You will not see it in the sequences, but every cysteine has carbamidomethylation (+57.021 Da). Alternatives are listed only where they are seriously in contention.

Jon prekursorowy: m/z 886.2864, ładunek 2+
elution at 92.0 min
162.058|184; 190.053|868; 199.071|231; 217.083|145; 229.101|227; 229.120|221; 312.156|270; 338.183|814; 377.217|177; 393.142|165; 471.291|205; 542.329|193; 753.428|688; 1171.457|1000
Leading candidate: [Acetyl]-M[Oxidation]ES[Phospho]DPDEDFDDYR
Conf.: probable, 90%
Not ruled out: nothing close
Modifications: acetylation on the N-terminus, oxidation on M1 and phosphorylation on S3
Chemical formula: C69H95N16O35PS
Theoretical neutral mass: 1770.5604 Da
Precursor mass error: -1.2 ppm
Matched intensity: 53%
Bonds covered: 3 of 12
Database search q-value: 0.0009
Annotated peaks: 162.058 a1+; 190.053 b1+; 338.183 y2+; 1171.457 y9+

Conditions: Taxonomy: Caenorhabditis elegans. Sample conditions: material: whole animals, neuronal proteins labelled by TurboID; genotype: pan-neuronal pkc-1(A160E) gain of function; pan-neuronal TurboID; time: young adult; extract: streptavidin-enriched proteins, phosphopeptides. The enzyme used for digestion was trypsin. Spectra from Q Exactive HF, fragmentation method HCD.